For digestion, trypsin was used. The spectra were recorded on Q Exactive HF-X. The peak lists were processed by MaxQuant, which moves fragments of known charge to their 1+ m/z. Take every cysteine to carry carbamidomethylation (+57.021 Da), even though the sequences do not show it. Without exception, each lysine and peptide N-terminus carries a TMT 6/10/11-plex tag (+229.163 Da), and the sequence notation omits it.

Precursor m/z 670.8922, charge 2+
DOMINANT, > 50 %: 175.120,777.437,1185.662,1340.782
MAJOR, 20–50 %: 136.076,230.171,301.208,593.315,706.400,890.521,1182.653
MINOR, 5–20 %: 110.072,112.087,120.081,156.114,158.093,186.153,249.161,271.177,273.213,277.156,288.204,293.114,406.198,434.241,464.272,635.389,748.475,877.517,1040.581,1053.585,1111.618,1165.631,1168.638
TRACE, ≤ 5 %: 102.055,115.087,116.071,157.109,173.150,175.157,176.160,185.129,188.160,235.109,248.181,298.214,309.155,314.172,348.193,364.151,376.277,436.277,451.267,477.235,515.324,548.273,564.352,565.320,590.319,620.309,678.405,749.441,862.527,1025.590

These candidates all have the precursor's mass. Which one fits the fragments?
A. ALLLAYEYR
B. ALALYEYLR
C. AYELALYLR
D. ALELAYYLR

Best fit: C
Matched ions (b and y): 3 for A, 7 for B, 15 for C and 7 for D.

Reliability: 0.99
Fragment ions:
| m/z | ion |
|---|---|
| 175.12 | y1 |
| 288.20 | y2 |
| 451.27 | y3 |
| 564.35 | y4 |
| 635.39 | y5 |
| 748.48 | y6 |
| 877.52 | y7 |
| 1040.58 | y8 |
| 301.21 | b1 |
| 464.27 | b2 |
| 593.32 | b3 |
| 706.40 | b4 |
| 777.44 | b5 |
| 890.52 | b6 |
| 1053.59 | b7 |
| 157.11 | y1-H2O |
| 158.09 | y1-NH3 |
| 271.18 | y2-NH3 |
| 434.24 | y3-NH3 |
| 273.21 | a1 |
| 436.28 | a2 |
| 565.32 | a3 |
| 678.41 | a4 |
| 749.44 | a5 |
| 862.53 | a6 |
| 1025.59 | a7 |
| 1340.78 | prec |
| 185.13 | internal LA |
| 249.16 | internal LY-CO |
| 277.16 | internal LY |
| 293.11 | internal YE |
| 298.21 | internal LAL |
| 314.17 | internal ELA |
| 348.19 | internal ALY |
| 406.20 | internal YEL |
| 477.24 | internal YELA |
| 102.06 | imm. E |
| 112.09 | imm. R-NH3 |
| 136.08 | imm. Y |
| 230.17 | tag ion |